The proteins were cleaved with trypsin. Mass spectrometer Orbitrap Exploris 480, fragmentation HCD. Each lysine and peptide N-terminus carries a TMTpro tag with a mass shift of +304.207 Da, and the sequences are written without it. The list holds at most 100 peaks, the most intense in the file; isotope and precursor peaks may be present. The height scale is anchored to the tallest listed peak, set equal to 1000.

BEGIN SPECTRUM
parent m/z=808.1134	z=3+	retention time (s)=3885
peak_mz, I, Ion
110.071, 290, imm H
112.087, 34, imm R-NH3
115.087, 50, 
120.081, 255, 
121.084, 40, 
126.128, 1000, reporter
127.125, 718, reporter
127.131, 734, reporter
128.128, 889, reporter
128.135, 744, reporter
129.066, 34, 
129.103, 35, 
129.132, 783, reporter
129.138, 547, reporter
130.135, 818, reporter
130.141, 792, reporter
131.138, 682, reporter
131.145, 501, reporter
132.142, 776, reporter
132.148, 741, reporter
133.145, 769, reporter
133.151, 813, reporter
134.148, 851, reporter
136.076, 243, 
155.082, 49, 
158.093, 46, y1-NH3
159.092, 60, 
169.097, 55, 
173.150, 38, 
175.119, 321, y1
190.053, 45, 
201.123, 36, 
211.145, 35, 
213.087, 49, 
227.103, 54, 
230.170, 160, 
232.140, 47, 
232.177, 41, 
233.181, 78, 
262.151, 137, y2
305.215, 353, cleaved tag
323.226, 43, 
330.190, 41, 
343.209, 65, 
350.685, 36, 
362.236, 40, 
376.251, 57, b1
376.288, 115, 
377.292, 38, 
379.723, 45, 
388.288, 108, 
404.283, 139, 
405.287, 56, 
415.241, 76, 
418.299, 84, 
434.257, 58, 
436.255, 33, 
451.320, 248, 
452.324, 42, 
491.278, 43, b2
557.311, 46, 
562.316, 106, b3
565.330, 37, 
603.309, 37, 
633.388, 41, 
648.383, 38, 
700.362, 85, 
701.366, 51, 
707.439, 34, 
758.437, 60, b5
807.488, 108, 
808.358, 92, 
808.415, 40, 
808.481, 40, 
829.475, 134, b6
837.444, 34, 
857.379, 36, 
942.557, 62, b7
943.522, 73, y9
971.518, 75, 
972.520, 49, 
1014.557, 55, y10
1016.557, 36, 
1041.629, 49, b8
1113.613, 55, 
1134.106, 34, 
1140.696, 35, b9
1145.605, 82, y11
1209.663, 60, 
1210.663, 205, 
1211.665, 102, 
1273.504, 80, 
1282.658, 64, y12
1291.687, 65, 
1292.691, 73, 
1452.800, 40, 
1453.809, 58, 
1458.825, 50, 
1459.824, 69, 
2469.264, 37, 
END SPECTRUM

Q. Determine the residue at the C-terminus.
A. Arginine, i.e. R.

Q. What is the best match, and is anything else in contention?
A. ADAPVALVVHMAPASVLVDSR, 0.99

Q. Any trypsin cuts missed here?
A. No missed cleavages.

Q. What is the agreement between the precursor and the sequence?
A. Referenced to the computed m/z of 808.1198, the error is -7.9 ppm.

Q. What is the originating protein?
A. Zinc phosphodiesterase ELAC protein 2 (ELAC2, Q9BQ52), residues 333 to 353.